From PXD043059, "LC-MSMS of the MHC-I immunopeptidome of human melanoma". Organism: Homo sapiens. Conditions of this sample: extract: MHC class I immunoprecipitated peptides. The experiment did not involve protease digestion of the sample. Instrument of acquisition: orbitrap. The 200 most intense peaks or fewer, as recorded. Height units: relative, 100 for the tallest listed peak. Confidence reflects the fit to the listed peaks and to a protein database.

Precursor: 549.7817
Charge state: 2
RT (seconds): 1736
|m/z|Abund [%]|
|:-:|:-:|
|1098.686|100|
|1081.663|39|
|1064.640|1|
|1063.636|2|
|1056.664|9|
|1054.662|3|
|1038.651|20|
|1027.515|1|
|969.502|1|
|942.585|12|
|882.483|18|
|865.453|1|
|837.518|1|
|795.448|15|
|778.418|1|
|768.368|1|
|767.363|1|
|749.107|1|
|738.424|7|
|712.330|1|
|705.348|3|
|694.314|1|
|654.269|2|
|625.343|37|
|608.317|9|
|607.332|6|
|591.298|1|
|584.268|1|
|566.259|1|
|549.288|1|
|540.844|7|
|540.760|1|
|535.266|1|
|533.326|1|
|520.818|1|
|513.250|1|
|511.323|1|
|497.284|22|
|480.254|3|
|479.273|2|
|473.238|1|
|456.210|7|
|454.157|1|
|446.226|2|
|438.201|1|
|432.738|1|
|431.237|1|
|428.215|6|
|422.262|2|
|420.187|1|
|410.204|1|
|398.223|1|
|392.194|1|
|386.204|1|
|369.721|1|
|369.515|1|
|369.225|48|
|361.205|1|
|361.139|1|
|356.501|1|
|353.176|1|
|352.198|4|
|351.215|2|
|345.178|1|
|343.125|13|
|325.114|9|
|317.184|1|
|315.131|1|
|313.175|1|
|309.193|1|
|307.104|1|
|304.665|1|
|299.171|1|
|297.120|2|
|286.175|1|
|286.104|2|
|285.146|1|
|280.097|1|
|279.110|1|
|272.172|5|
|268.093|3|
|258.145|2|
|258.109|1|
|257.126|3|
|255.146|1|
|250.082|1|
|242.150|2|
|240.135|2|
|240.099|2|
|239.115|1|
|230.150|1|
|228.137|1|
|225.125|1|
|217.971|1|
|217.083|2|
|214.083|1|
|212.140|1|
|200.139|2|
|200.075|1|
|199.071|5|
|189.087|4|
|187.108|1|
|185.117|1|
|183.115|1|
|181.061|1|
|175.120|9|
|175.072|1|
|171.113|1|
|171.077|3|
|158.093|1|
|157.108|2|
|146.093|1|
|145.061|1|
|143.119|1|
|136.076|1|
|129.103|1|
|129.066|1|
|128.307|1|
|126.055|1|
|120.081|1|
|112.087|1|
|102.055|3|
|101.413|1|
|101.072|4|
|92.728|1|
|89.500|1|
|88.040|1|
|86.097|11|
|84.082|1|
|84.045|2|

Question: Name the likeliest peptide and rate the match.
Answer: ESSGLQQPPR
How sure: 99%
Could also be: none in contention

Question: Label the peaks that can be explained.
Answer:
84.045: imm. E-H2O
86.097: imm. L/I
101.072: imm. Q
102.055: a1
112.087: imm. R-NH3
143.119: GL-CO internal
145.061: SG internal
157.108: y1-H2O
158.093: y1-NH3
171.113: GL internal
175.072: SS internal
175.120: y1
189.087: a2
199.071: b2-H2O
200.075: b2-H2O isotope
217.083: b2
240.135: SGL-H2O internal
242.150: LQ internal
255.146: y2-NH3
257.126: QQ internal
258.145: SGL internal
272.172: y2
286.104: b3-H2O
299.171: GLQ internal
304.665: y5-NH3++
313.175: y5++
343.125: b4-H2O
345.178: SSGL internal
351.215: y3-H2O
352.198: y3-NH3
361.139: b4
361.205: y6-NH3++
369.225: y3
369.721: y6++
386.204: SGLQ internal
432.738: y8-H2O++
456.210: b5-H2O
479.273: y4-H2O
480.254: y4-NH3
497.284: y4
584.268: b6-H2O
608.317: y5-NH3
625.343: y5
712.330: b7-H2O
738.424: y6
778.418: y7-NH3
795.448: y7
865.453: y8-NH3
882.483: y8

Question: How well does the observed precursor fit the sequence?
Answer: m/z calculated: 549.7805. Resulting error: +2.1 ppm.

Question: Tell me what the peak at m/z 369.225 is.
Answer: Ion: y3. m/z: 369.225. Corresponds to the last 3 residues (PPR), charge 1+.

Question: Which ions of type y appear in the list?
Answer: y1, y2, y3, y4, y5, y6, y7 and y8.

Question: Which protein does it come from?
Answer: Neuronal PAS domain-containing protein 2 (NPAS2, Q99743), residues 815 to 824.